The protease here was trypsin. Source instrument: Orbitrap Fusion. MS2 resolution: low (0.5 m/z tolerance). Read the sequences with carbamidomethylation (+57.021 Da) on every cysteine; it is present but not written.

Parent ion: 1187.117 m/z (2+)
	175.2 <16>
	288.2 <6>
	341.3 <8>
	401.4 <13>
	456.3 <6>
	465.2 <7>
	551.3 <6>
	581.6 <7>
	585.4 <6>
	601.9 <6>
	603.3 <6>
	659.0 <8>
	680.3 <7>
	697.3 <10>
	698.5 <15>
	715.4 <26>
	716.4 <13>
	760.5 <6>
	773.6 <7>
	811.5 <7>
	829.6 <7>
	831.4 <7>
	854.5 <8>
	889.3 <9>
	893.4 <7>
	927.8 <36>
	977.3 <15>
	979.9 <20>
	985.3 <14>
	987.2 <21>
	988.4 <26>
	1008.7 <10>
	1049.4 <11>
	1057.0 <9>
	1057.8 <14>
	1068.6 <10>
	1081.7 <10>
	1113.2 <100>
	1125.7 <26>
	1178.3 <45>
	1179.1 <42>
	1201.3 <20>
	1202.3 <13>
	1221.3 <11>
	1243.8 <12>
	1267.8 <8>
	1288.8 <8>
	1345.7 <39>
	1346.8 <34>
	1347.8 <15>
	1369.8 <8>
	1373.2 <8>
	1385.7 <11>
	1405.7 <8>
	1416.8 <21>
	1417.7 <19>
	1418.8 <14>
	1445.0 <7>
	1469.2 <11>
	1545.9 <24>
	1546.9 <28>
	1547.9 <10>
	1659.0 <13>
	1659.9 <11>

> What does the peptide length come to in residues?
Residues: 21.

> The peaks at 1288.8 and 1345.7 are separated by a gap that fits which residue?
The observed gap, 56.9, agrees with the residue mass of glycine (G), 57.0.

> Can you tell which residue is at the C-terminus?
Arginine [R].

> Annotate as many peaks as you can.
y1 175.2, y2 288.2, y3 401.4, y8 988.4, y9 1125.7, y10 1288.8, y11 1345.7, y12 1416.8, y13 1545.9, y13 2+ 773.6, y14 1659.0, y18 2+ 1057.8, b13 1385.7, b18 2+ 987.2, b4-H2O 341.3, b6-NH3 585.4, b7-H2O 697.3, b8-NH3 811.5, b11-NH3 1068.6, b7-NH3 or y6-NH3 698.5, b7 or y6 715.4, p-H2O 2+ 1178.3, y11 isotope 1346.8, y12 isotope 1417.7, y13 isotope 1546.9, y14 isotope 1659.9

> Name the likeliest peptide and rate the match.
{"SATVENLIEAGYHSWSNLLLR": "99%"}

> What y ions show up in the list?
y1, y2, y3, y8, y9, y10, y11, y12, y13, y14 and y18.

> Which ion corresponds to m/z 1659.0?
What appears at m/z 1659.0 is y14, namely the last 14 residues (IEAGYHSWSNLLLR), charge 1+.